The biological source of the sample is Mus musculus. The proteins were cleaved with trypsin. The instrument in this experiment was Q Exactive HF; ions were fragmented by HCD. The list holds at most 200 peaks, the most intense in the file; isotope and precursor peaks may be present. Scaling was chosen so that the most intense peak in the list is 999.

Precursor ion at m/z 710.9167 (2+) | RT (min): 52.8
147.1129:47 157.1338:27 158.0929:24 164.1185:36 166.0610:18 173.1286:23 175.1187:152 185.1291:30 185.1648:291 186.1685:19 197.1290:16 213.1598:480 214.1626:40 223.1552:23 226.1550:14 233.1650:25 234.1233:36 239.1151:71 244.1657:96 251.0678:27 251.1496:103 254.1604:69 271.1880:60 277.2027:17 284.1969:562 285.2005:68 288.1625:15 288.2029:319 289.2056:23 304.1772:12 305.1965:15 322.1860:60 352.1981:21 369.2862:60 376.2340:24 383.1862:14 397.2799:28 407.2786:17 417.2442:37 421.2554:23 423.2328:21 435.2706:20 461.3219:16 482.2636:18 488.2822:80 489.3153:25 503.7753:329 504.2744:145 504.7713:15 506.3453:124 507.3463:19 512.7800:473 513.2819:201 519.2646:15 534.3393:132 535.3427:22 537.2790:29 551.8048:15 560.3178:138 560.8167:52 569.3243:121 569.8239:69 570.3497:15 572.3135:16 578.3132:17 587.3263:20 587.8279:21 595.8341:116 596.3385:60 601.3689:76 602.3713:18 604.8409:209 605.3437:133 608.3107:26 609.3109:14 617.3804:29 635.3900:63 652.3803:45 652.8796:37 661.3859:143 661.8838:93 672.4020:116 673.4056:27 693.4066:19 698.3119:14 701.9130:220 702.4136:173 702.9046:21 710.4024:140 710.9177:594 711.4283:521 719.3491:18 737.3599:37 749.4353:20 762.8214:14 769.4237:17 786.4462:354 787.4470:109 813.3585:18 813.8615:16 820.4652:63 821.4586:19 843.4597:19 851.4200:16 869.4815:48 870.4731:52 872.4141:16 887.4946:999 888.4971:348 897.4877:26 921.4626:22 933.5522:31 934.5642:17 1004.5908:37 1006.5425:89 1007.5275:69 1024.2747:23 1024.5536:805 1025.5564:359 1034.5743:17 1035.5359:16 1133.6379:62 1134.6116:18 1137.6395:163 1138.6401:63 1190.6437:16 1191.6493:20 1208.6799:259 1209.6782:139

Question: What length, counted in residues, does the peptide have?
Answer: Length: 13 residues.

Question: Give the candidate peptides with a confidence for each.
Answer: VLALHTNALAELR [99%]

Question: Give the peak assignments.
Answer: LA-CO internal = 157.1338, y1-NH3 = 158.0929, y1 = 175.1187, LA internal = 185.1291, a2 = 185.1648, a2 isotope = 186.1685, b2 = 213.1598, b2 isotope = 214.1626, LH-CO internal = 223.1552, HT internal = 239.1151, LH internal = 251.1496, b3 = 284.1969, b3 isotope = 285.2005, y2 = 288.2029, y2 isotope = 289.2056, ALH internal = 322.1860, LHT internal = 352.1981, a4 = 369.2862, b4 = 397.2799, y3 = 417.2442, ALHT internal = 423.2328, LALH internal = 435.2706, y4 = 488.2822, y9-H2O++ = 503.7753, y9-H2O++ isotope = 504.2744, y9-H2O++ 2nd isotope = 504.7713, a5 = 506.3453, a5 isotope = 507.3463, y9++ = 512.7800, y9++ isotope = 513.2819, b5 = 534.3393, b5 isotope = 535.3427, y10-H2O++ = 560.3178, y10-H2O++ isotope = 560.8167, y10++ = 569.3243, y10++ isotope = 569.8239, y11-H2O++ = 595.8341, y11-H2O++ isotope = 596.3385, y5 = 601.3689, y5 isotope = 602.3713, y11++ = 604.8409, y11++ isotope = 605.3437, b6-H2O = 617.3804, b6 = 635.3900, y12-H2O++ = 652.3803, y12-H2O++ isotope = 652.8796, y12++ = 661.3859, y12++ isotope = 661.8838, y6 = 672.4020, y6 isotope = 673.4056, prec-H2O++ = 701.9130, prec-H2O++ isotope = 702.4136, prec++ = 710.9177, b7 = 749.4353, y7-NH3 = 769.4237, y7 = 786.4462, y7 isotope = 787.4470, b8 = 820.4652, y8-H2O = 869.4815, y8-NH3 = 870.4731, y8 = 887.4946, y8 isotope = 888.4971, b9 = 933.5522, b10 = 1004.5908, y9-H2O = 1006.5425, y9-NH3 = 1007.5275, y9 = 1024.5536, y9 isotope = 1025.5564, b11 = 1133.6379, y10 = 1137.6395, y10 isotope = 1138.6401, y11-NH3 = 1191.6493, y11 = 1208.6799, y11 isotope = 1209.6782

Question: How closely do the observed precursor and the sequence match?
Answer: From the calculated m/z, 710.9172, an error of -0.7 ppm follows.

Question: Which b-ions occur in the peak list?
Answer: b2, b3, b4, b5, b6, b7, b8, b9, b10 and b11.

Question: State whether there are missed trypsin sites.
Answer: None were missed.